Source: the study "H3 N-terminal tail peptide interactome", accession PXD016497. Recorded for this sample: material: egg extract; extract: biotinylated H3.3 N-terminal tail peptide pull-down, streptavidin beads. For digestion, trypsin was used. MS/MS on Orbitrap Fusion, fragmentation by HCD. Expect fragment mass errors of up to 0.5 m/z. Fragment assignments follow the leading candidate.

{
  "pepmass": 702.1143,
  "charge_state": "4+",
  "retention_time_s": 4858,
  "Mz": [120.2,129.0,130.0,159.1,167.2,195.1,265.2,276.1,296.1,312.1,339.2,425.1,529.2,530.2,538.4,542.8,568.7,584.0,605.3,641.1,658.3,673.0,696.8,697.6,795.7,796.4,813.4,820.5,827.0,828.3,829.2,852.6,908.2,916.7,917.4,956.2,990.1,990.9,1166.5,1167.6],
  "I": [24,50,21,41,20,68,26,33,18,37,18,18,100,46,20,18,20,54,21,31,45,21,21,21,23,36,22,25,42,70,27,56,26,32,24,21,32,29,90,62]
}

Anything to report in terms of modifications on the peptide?
No modification to report.

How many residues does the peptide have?
It contains 25 residues.

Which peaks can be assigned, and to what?
529.2: y5, 1166.5: y11, 828.3: y8, 195.1: b2, 1167.6: y11 iso1, 852.6: y16^2, 530.2: y5 iso1, 658.3: y6, 159.1: imm(W), 796.4: y15^2, 990.1: y18^2, 916.7: y17^2 or y24^3, 641.1: b6, 829.2: y8 iso1, 265.2: y5^2, 820.5: b14^2, 956.2: b8-H2O, 697.6: precursor-H2O^4, 568.7: y16^3, 542.8: b9-H2O^2, 296.1: b3

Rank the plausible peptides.
GHTTDEWFQLSSHIPLKGIEPGSLR
Estimated confidence: 99%

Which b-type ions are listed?
b2, b3, b6 and b14.

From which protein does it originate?
Ras GTPase-activating protein 1 isoform X1 (rasa1.L, A0A8J1L7B9), residues 580 to 604 (other genes whose proteins hold it: 2).

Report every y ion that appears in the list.
y5, y6, y8, y11, y15, y16 and y18.